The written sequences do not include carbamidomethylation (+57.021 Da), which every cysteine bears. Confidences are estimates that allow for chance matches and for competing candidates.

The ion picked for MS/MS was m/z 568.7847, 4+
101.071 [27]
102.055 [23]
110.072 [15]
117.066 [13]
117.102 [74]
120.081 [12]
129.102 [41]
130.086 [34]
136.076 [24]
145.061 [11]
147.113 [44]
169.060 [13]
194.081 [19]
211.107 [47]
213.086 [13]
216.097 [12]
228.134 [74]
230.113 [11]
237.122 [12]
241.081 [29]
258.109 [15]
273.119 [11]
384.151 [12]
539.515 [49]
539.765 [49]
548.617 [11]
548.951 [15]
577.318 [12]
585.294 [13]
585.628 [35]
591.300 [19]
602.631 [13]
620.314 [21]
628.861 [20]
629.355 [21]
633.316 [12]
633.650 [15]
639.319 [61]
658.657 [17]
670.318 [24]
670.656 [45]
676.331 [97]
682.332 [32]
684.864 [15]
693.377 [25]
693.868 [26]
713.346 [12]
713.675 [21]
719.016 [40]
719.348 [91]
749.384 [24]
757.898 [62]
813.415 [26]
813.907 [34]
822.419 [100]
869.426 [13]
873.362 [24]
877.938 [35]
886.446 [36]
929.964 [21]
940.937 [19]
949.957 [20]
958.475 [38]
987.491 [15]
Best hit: VQEGSQEEELRQANRELEK
Confidence: 99%
Error: +0.3 ppm; Explained intensity: 51%; Source protein: FYVE and coiled-coil domain-containing protein 1 (FYCO1, Q9BQS8); Protein positions: 605-623; Organism: Homo sapiens
Matched peaks: 101.07 Q immonium; 102.06 E immonium; 117.07 GS-CO internal; 129.10 y1-H2O; 130.09 y1-NH3; 145.06 GS internal; 147.11 y1; 211.11 b2-NH3; 216.10 SQ internal; 228.13 b2; 230.11 QE-CO internal; 258.11 QE internal; 273.12 GSQ internal; 548.62 y13^3; 548.95 y13^3+i; 591.30 y14^3; 620.31 y15^3; 628.86 y10^2; 639.32 y16^3; 682.33 y17^3; 684.86 y11-NH3^2; 693.38 y11^2; 749.38 y12-NH3^2; 757.90 y12^2; 813.42 y13-H2O^2; 813.91 y13-NH3^2; 822.42 y13^2; 886.45 y14^2; 929.96 y15^2; 949.96 y16-NH3^2; 958.48 y16^2

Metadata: Sample source (organism): Homo sapiens. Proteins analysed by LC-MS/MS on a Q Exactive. Protein digestion was performed with trypsin. Ions fragmented via HCD.